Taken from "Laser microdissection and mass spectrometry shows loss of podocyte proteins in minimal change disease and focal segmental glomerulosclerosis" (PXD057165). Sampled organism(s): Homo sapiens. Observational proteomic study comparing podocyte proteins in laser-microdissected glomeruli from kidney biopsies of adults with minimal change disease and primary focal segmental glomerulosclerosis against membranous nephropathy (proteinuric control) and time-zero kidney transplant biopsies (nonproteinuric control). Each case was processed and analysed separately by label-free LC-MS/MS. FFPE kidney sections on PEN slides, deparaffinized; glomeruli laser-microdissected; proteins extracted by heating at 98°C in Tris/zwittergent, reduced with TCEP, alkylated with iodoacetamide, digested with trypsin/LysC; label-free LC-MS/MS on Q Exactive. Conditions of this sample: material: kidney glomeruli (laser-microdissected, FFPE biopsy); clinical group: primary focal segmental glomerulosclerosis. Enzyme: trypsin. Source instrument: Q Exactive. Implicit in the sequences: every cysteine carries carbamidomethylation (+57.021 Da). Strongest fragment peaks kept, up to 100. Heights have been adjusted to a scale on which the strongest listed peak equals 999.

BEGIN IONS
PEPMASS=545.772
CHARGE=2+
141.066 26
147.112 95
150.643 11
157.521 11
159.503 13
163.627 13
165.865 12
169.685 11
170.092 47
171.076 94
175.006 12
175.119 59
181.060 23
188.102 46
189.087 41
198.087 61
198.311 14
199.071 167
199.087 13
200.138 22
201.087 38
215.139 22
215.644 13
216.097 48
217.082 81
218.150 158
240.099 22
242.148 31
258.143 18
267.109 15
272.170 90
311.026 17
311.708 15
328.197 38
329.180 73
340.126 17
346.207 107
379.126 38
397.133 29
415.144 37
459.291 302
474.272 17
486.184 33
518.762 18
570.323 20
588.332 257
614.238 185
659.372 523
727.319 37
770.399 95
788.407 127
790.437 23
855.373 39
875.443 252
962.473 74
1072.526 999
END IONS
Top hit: QSSEAEIQAK, near certain
Calculated monoisotopic mass: 1089.5302 Da | Explained intensity: 64% | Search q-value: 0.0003 | Source protein: Plectin (PLEC, Q15149) | Precursor neutral mass: 1089.529 Da | Order not shown by the fragments: none
Fragment matches: y1 = 147.11 | a2 = 188.10 | int(SE-CO) = 189.09 | b2-H2O = 198.09 | b2-NH3 = 199.07 | y2-H2O = 200.14 | int(EA) = 201.09 | b2 = 216.10 | int(SE) = 217.08 | y2 = 218.15 | int(IQ) = 242.15 | y3-H2O = 328.20 | y3-NH3 = 329.18 | y3 = 346.21 | b4-NH3 = 415.14 | y4 = 459.29 | b5-NH3 = 486.18 | y5-H2O = 570.32 | y5 = 588.33 | b6-H2O = 614.24 | y6 = 659.37 | b7-H2O = 727.32 | y7-H2O = 770.40 | y7 = 788.41 | b8-H2O = 855.37 | y8 = 875.44 | y9 = 962.47